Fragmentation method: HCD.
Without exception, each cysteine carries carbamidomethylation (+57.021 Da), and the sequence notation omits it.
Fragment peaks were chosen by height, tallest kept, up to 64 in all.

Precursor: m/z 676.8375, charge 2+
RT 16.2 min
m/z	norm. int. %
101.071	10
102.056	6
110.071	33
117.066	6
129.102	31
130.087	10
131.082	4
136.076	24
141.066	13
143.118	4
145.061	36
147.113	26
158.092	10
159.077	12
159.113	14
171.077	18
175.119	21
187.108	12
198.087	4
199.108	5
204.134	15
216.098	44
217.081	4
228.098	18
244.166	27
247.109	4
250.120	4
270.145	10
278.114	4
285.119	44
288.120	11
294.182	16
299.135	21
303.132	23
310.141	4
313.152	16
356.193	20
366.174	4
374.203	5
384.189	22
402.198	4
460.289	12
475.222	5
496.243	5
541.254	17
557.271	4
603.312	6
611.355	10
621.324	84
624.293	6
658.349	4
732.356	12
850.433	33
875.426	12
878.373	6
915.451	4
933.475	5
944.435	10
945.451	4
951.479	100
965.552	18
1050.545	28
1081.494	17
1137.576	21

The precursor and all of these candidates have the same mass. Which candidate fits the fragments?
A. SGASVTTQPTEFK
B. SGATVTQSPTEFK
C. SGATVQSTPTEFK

Option A, SGASVTTQPTEFK.

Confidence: firm
Peak labels: y_8 at 951.48, y_5 at 621.32, b_4-18 at 285.12, b_3 at 216.10, b_2 at 145.06, y_7 at 850.43, y_1-18 at 129.10, y_9 at 1050.55, y_1 at 147.11, b_4 at 303.13, b_5-18 at 384.19, y_10 at 1137.58, y_2 at 294.18, internal SV-28 at 159.11, internal AS-18 at 141.07, internal SV at 187.11, internal AS at 159.08, b_8 at 732.36, imm. Q at 101.07, y_1-17 at 130.09, y_5-18 at 603.31, a_2 at 117.07, imm. E at 102.06, a_5 at 374.20, internal PT at 199.11, internal PTEF at 475.22, y_8-18 at 933.48, b_5 at 402.20, internal AS-28 at 131.08, b_3-18 at 198.09